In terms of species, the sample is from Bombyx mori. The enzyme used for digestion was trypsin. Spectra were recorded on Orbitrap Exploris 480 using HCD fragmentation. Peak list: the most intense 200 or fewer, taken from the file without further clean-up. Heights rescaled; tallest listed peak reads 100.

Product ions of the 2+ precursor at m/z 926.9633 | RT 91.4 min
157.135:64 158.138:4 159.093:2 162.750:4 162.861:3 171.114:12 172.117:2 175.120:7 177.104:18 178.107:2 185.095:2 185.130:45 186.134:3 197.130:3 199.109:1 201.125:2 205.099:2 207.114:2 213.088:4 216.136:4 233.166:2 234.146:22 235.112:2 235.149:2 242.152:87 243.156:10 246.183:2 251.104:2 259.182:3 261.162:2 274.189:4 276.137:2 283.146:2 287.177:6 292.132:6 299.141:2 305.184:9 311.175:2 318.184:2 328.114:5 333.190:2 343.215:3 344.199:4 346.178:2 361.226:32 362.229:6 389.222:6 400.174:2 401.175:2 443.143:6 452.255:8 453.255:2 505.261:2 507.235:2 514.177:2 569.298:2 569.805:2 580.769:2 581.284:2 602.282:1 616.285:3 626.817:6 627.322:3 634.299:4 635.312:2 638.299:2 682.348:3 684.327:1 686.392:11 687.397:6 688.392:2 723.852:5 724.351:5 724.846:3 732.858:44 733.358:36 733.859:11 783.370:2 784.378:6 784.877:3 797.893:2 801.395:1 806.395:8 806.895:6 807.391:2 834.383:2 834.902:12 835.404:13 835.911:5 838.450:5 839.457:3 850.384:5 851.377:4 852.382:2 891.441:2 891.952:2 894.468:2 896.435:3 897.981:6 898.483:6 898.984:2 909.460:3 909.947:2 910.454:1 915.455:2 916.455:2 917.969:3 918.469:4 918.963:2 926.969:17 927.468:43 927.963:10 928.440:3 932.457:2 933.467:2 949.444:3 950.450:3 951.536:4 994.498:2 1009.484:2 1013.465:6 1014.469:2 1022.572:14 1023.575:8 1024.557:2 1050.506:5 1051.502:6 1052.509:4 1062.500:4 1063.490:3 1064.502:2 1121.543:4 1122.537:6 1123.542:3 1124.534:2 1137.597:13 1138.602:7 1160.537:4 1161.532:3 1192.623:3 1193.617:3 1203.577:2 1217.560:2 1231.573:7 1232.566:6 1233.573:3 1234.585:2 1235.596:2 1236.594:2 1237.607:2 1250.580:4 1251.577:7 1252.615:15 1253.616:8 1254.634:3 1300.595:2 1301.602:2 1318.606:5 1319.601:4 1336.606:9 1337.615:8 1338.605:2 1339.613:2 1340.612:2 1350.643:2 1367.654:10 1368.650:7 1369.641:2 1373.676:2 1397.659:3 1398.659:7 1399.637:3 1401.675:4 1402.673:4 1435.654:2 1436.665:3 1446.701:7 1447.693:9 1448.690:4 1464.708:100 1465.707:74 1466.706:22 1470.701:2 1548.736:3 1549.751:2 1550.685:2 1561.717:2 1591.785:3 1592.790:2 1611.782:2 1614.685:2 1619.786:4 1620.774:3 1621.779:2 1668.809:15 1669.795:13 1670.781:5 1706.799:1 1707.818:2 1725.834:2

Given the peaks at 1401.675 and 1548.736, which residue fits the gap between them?
The gap is 147.061, which matches phenylalanine (F), residue mass 147.068.

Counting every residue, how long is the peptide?
Its length is 17 residues.

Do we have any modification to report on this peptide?
No.

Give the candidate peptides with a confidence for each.
AIGFPDDDAIRTEFASK - 99%

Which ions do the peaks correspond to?
1464.708: y13
242.152: b3
1465.707: y13 isotope
157.135: a2
185.130: b2
732.858: y13^2
733.358: y13^2 isotope
361.226: a4
1466.706: y13 2nd isotope
234.146: y2
177.104: internal-GF-CO
926.969: prec^2
1252.615: y11
1668.809: y15
1022.572: y9
835.404: y15^2 isotope
1137.597: y10
834.902: y15^2
171.114: internal-IG
733.859: y13^2 2nd isotope
243.156: b3 isotope
1367.654: y12
305.184: y3
1447.693: y13-NH3
1023.575: y9 isotope
452.255: y4
1253.616: y11 isotope
806.395: y14^2
1446.701: y13-H2O
1138.602: y10 isotope
1368.650: y12 isotope
806.895: y14^2 isotope
362.229: a4 isotope
443.143: internal-PDDD
287.177: y3-H2O
389.222: b4
626.817: y11^2
838.450: y7
724.351: y13-NH3^2
328.114: internal-PDD
835.911: y15^2 2nd isotope
723.852: y13-H2O^2
216.136: y2-H2O
158.138: a2 isotope
918.469: prec-H2O^2 isotope
951.536: y8
213.088: internal-PD
1448.690: y13-NH3 isotope
1402.673: b13 isotope
1619.786: b15
1401.675: b13
186.134: b2 isotope
1591.785: a15
627.322: y11^2 isotope
917.969: prec-H2O^2
1548.736: b14
724.846: y13-NH3^2 isotope
839.457: y7 isotope
682.348: y6
1592.790: a15 isotope
1611.782: y14
569.298: y10^2
807.391: y14^2 2nd isotope
205.099: internal-GF
891.441: y16^2
453.255: y4 isotope
569.805: y10^2 isotope
318.184: internal-IGF
235.149: y2 isotope
1369.641: y12 2nd isotope
918.963: prec-H2O^2 2nd isotope
172.117: internal-IG isotope
1549.751: b14 isotope
178.107: internal-GF-CO isotope
1373.676: a13
185.095: internal-PD-CO
801.395: b15-H2O^2
1706.799: b16
684.327: y12^2